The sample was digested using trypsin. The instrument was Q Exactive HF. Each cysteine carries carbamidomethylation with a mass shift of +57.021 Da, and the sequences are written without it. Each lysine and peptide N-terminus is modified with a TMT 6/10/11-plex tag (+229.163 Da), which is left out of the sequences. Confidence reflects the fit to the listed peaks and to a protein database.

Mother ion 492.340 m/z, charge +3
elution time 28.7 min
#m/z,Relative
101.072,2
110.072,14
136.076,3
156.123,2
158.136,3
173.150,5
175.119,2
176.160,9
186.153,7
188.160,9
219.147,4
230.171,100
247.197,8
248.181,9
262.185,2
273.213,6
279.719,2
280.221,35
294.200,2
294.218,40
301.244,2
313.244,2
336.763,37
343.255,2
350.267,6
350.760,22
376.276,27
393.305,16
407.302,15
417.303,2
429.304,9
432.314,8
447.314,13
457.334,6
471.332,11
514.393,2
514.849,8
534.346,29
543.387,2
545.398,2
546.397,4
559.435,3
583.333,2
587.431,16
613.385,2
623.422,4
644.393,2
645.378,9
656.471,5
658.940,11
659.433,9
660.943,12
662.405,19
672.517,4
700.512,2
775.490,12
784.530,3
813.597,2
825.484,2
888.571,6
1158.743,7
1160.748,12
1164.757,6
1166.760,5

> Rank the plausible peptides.
KIIQSAK
Reliability: 0.99

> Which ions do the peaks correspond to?
101.07 [imm Q] | 230.17 [intact tag] | 294.22 [b1^2] | 350.76 [b2^2] | 376.28 [y1] | 407.30 [b3^2] | 429.30 [y2-H2O] | 447.31 [y2] | 471.33 [b4^2] | 514.85 [b5^2] | 534.35 [y3] | 559.44 [a1] | 587.43 [b1] | 644.39 [y4-H2O] | 645.38 [y4-NH3] | 662.41 [y4] | 672.52 [a2] | 700.51 [b2] | 775.49 [y5] | 813.60 [b3] | 888.57 [y6]